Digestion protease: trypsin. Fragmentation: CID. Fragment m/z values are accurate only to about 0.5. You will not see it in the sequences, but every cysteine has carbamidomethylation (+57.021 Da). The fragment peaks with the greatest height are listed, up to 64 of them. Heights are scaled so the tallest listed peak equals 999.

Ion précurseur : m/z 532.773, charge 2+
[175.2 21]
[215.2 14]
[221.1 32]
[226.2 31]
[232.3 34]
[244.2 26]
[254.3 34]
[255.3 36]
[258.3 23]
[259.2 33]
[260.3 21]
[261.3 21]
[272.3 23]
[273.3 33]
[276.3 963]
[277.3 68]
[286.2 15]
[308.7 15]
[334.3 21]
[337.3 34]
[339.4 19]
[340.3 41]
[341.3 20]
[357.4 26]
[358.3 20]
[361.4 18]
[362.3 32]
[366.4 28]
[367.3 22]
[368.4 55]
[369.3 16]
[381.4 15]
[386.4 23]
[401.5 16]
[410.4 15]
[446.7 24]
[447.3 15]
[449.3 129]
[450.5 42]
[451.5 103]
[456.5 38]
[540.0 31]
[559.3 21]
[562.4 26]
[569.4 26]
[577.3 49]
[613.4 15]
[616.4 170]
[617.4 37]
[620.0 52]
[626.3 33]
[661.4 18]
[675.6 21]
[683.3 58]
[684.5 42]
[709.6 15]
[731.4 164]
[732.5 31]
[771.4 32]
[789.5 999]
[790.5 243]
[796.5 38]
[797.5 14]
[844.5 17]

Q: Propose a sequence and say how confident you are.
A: YGIDKPDTR (prob. 99%)

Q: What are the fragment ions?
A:
175.2	y1+
221.1	b2+
258.3	y2-H2O+
259.2	y2-NH3+
276.3	y2+
334.3	b3+
449.3	b4+
451.5	y8++
559.3	b5-H2O+
577.3	b5+
616.4	y5+
617.4	y5+ M+1
731.4	y6+
732.5	y6+ M+1
771.4	b7-H2O+
789.5	b7+
790.5	b7+ M+1

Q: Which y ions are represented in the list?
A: y1, y2, y5, y6 and y8.

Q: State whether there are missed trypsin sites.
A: No missed sites.

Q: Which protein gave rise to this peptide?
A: Aspartate--tRNA(Asp/Asn) ligase (aspS, Q6MI59, Bdellovibrio bacteriovorus), residues 324 to 332.

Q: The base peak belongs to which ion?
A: The m/z 789.5 peak is b7+, meaning the first 7 residues (YGIDKPD), charge 1+.